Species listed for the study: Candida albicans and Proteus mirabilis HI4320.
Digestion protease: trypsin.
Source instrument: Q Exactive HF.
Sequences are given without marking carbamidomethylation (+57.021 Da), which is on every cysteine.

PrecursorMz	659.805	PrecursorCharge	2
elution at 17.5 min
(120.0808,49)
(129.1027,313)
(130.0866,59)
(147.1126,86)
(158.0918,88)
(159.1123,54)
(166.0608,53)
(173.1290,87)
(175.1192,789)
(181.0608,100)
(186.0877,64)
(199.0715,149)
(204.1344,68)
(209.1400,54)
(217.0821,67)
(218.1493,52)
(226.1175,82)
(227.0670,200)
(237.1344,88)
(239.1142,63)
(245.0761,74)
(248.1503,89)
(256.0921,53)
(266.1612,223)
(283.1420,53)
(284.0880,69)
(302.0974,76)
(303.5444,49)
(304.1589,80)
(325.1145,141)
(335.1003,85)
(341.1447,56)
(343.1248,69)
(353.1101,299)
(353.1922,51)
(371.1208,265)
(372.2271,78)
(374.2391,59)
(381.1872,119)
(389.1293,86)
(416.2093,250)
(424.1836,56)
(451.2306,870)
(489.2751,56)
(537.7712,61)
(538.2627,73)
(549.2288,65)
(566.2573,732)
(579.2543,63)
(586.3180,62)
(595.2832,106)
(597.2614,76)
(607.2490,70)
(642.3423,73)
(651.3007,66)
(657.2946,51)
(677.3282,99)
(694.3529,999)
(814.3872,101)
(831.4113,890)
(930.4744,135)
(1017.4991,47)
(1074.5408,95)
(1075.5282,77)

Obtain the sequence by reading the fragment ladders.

The precursor is at m/z 659.805, its charge is 2+, and its neutral mass is 1317.595 Da.

Take water plus a proton (19.018) as the start and read the y series from the C-terminus:
y1 175.1192: +156.1014 = R
y2 304.1589: +129.0397 = E
y3 451.2306: +147.0717 = F
y4 566.2573: +115.0267 = D
y5 694.3529: +128.0956 = K
y6 831.4113: +137.0584 = H
y7 930.4744: +99.0631 = V
y9 1074.5408: +144.0664 = perhaps G + S (order unknown)
From the last y ion up to MH+: 244.06 = perhaps D + E (order unknown)

The b ions, taken from the N-terminus, build up from a proton (1.007):
b2 245.0761: +244.0688 = perhaps D + E, or M(+15.99) + P (order unknown)
b3 302.0974: +57.0213 = G
b4 389.1293: +87.0319 = S

Sequence with mass gaps: (244.0688 Da)GSVHKDFER.

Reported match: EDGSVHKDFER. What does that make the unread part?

The gap of 244.0688 is ED, calculated 244.070.
Whole peptide: calculated 1317.595 Da, measured 1317.595.

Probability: 0.99
Fragment ions: 175.12 (y(1) +R), 304.16 (y(2) +E), 451.23 (y(3) +F), 566.26 (y(4) +D), 694.35 (y(5) +K), 831.41 (y(6) +H), 416.21 (y(6)^2), 930.47 (y(7) +V), 1074.54 (y(9) +GS), 537.77 (y(9)^2), 595.28 (y(10)^2 +D), 245.08 (b(2) +ED), 302.10 (b(3) +G), 389.13 (b(4) +S), 158.09 (y(1)-NH3), 549.23 (y(4)-NH3), 677.33 (y(5)-NH3), 814.39 (y(6)-NH3), 227.07 (b(2)-H2O), 284.09 (b(3)-H2O), 371.12 (b(4)-H2O), 607.25 (b(6)-H2O), 217.08 (a(2)), 209.14 (internal VH-CO), 237.13 (internal VH), 266.16 (internal HK), 381.19 (internal HKD), 120.08 (F immonium)